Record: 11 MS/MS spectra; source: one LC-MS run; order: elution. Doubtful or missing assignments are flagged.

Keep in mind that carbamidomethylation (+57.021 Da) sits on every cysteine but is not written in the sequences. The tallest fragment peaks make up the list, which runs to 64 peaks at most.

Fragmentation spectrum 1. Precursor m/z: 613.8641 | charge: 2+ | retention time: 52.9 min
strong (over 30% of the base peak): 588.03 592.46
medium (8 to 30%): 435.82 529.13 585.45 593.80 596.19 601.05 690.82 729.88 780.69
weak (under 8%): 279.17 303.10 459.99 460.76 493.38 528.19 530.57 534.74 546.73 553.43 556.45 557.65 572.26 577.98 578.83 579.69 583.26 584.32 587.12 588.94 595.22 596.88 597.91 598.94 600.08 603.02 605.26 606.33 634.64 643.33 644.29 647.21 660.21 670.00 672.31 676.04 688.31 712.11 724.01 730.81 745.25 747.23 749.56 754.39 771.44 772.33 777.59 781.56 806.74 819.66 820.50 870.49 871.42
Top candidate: GLADVQNLLRK, probability 90%
Explained peaks:
- y5, 643.33
- y6, 771.44
- y7, 870.49
- y7 2+, 435.82
- y10 2+, 585.45
- y4 or y9 2+, 529.13
- y6 isotope, 772.33
- y7 isotope, 871.42

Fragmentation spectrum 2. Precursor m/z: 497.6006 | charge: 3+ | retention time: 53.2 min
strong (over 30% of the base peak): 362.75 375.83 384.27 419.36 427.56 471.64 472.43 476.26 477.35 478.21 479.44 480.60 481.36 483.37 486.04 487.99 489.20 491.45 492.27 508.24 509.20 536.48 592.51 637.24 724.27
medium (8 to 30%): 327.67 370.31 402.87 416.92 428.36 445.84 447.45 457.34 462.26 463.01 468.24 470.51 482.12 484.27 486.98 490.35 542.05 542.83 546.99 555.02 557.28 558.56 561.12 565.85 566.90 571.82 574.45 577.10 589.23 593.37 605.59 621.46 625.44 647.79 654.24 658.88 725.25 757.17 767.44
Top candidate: LRAQGQLSEFWR, probability 99%
Explained peaks:
- y3, 508.24
- y4, 637.24
- y5, 724.27
- y6 2+, 419.36
- y7 2+, 483.37
- b6, 654.24
- b6 2+, 327.67
- b7, 767.44
- b7 2+, 384.27
- b8 2+, 427.56
- b9 2+, 492.27
- b10 2+, 565.85
- b11 2+, 658.88
- y5 isotope, 725.25

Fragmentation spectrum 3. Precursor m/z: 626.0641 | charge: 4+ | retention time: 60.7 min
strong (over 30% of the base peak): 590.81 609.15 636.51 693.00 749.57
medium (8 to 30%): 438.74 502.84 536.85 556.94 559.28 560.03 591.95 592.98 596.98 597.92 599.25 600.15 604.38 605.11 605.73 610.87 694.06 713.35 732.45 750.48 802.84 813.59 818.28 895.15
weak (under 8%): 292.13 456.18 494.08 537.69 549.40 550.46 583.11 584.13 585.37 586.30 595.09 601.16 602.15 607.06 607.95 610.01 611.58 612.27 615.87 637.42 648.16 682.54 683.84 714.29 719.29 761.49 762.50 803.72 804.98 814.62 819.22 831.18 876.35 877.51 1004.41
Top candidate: RLADEQYQLLSSAHAVEMFHR, probability 99%
Explained peaks:
- y5, 719.29
- y6, 818.28
- y11 2+, 636.51
- y12 2+, 693.00
- y13 2+, 749.57
- y14 2+, 813.59
- y15 2+, 895.15
- y15 3+, 596.98
- b4, 456.18
- b5, 585.37
- b6, 713.35
- b7, 876.35
- b7 2+, 438.74
- b8, 1004.41
- b8 2+, 502.84
- b9 2+, 559.28
- b10 2+, 615.87
- b5 isotope, 586.30
- b6 isotope, 714.29
- y6 isotope, 819.22

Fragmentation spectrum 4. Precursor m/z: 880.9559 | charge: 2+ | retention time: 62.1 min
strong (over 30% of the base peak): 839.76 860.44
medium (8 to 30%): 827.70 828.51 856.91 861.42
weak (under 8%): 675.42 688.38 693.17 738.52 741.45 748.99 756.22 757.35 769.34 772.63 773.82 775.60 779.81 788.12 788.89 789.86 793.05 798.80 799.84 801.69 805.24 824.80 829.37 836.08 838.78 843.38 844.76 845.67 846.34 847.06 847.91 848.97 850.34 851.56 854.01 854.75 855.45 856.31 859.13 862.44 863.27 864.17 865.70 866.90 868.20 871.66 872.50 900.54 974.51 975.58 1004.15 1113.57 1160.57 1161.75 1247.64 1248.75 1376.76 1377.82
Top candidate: ADVVESWIGEKEASLK, probability 90%
Explained peaks:
- y6, 675.42
- y9, 974.51
- y10, 1160.57
- y11, 1247.64
- y13 2+, 738.52
- y14 2+, 788.12
- y9 isotope, 975.58
- y10 isotope, 1161.75
- y11 isotope, 1248.75

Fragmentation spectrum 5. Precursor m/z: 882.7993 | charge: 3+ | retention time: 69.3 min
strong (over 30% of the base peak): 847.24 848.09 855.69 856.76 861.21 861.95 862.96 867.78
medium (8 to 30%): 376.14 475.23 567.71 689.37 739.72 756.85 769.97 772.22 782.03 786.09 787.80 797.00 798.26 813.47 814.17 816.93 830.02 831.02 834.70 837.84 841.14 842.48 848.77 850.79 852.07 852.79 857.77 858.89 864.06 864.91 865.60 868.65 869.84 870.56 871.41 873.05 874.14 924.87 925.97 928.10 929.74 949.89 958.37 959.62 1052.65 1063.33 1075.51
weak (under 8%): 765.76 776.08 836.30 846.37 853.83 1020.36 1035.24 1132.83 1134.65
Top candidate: RLEGELVAHEPAVQNVLDTAESLR, probability 60%
Explained peaks:
- y17 2+, 925.97
- b10, 1134.65
- b14 2+, 765.76

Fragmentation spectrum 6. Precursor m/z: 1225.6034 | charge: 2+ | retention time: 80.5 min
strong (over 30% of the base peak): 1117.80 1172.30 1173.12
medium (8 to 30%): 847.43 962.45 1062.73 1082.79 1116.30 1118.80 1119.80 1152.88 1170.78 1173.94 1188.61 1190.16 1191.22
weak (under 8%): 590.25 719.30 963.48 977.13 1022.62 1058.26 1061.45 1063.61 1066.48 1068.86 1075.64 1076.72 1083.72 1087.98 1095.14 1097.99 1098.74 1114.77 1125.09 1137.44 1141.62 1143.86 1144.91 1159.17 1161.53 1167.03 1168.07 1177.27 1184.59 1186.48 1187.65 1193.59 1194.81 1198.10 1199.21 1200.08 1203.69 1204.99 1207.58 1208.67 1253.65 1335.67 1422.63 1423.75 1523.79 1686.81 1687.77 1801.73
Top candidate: GYVSLEDYTSFLIDKESENIK, probability 90%
Explained peaks:
- y5, 590.25
- y6, 719.30
- y7, 847.43
- y8, 962.45
- y9, 1075.64
- y10, 1188.61
- y11, 1335.67
- y12, 1422.63
- y13, 1523.79
- y14, 1686.81
- y17 2+, 1022.62
- y8 isotope, 963.48
- y9 isotope, 1076.72
- y14 isotope, 1687.77

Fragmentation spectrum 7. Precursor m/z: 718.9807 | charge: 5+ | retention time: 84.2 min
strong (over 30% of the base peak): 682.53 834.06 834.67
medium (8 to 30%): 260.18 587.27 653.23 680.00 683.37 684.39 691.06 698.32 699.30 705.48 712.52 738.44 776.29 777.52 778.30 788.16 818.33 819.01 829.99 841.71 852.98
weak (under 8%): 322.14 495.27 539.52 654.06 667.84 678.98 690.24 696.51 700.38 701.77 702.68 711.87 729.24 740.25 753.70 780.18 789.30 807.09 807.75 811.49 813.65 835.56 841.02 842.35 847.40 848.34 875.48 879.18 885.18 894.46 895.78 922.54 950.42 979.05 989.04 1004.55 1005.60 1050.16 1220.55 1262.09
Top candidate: ALHYGRECANGYLELLDHVLLTLQKPNPDLK, probability 99%
Explained peaks:
- y2, 260.18
- y7, 811.49
- y17 2+, 979.05
- y17 3+, 653.23
- y20 3+, 788.16
- b3, 322.14
- b6, 698.32
- b14 2+, 818.33
- b19 3+, 738.44

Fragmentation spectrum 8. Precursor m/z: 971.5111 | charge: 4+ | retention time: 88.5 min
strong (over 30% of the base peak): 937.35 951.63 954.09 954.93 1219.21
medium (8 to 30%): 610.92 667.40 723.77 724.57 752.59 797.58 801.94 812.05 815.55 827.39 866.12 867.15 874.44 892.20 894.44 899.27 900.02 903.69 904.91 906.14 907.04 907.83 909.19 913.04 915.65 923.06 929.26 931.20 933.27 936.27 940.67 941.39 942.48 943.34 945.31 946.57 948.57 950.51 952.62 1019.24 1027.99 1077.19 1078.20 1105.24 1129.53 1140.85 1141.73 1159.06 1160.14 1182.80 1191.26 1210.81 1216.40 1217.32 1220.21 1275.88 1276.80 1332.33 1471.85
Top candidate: VHTAFERELHLLGVQVQQFQDVATRLQTAYAGEK, probability 90%
Explained peaks:
- y19 2+, 1077.19
- y22 2+, 1219.21
- y23 2+, 1275.88
- y24 2+, 1332.33
- b13 2+, 752.59
- b14 2+, 801.94
- b15 2+, 866.12
- b16 2+, 915.65
- b11 2+ or b6-H2O, 667.40
- y17-H2O 2+ or y17-NH3 2+, 954.93

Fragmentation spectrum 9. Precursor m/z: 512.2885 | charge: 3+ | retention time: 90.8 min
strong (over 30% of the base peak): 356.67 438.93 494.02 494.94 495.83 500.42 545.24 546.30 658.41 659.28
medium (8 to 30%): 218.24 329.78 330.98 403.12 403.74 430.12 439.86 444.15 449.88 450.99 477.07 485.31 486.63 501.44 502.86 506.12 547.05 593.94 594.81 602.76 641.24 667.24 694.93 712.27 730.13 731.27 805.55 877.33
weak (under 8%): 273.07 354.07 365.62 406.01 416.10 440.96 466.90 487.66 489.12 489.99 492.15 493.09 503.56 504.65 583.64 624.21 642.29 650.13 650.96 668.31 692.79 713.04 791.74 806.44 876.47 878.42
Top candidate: SNGADLTAFLTLLAK, probability 99%
Explained peaks:
- y2, 218.24
- y4, 444.15
- y5, 545.24
- y6, 658.41
- y7, 805.55
- y7 2+, 403.12
- y8, 876.47
- y8 2+, 438.93
- y13 2+, 667.24
- b8, 730.13
- b8 2+, 365.62
- b9, 877.33
- b12 2+, 602.76
- b14 2+, 694.93
- b8-H2O, 712.27
- b8-H2O 2+, 356.67
- b12-H2O 2+, 593.94
- b11 2+ or y10 2+, 546.30
- b7-H2O or y6-NH3, 641.24
- b7 or b13 2+, 659.28
- y7 isotope, 806.44
- b9 isotope, 878.42

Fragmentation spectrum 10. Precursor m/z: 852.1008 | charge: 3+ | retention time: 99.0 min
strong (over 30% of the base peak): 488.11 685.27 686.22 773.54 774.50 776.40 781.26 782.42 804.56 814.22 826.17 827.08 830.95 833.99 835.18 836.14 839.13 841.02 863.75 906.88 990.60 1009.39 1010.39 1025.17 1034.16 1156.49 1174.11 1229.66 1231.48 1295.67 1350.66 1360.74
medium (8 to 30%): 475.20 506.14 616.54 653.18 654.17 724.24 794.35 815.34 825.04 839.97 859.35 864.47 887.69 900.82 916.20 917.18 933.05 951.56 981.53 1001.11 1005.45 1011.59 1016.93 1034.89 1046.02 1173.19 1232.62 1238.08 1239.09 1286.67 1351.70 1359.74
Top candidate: TGVTEPCIFLISNLDLGAFDFPK, probability 90%
Explained peaks:
- y4, 506.14
- y5, 653.18
- y6, 724.24
- y7, 781.26
- y9, 1009.39
- y18 2+, 1034.16
- b5, 488.11
- b9, 1005.45
- b11, 1231.48
- b11 2+, 616.54
- b14 2+, 773.54
- b15 2+, 830.95
- b16 2+, 887.69
- b17 2+, 916.20
- b18 2+, 951.56
- b19 2+, 1025.17
- b21 2+, 1156.49
- b17-H2O 2+, 906.88
- y9 isotope, 1010.39
- b11 isotope, 1232.62

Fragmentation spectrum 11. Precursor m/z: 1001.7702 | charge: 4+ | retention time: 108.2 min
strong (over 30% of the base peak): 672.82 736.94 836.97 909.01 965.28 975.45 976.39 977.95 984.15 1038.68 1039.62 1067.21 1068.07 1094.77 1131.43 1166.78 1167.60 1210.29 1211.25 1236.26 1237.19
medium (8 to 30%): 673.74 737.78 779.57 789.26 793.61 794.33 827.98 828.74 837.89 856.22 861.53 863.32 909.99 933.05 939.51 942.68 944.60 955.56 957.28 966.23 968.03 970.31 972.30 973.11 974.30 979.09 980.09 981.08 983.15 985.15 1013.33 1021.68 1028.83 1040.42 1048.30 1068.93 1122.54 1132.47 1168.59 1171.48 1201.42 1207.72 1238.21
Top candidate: [Acetyl]-ASALEQFVNSVRQLSAQGQMTQLCELINKSGELLAK, probability 90%
Explained peaks:
- y18 2+, 1038.68
- y19 2+, 1067.21
- y20 2+, 1131.43
- y21 2+, 1166.78
- y22 2+, 1210.29
- y28 3+, 1039.62
- b7, 789.26
- b12 2+, 672.82
- b13 2+, 736.94
- b14 2+, 793.61
- b15 2+, 836.97
- b18 2+, 965.28
- b20 2+, 1094.77

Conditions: Proteolysis: trypsin. These are CID spectra. Fragment m/z values are accurate only to about 0.5.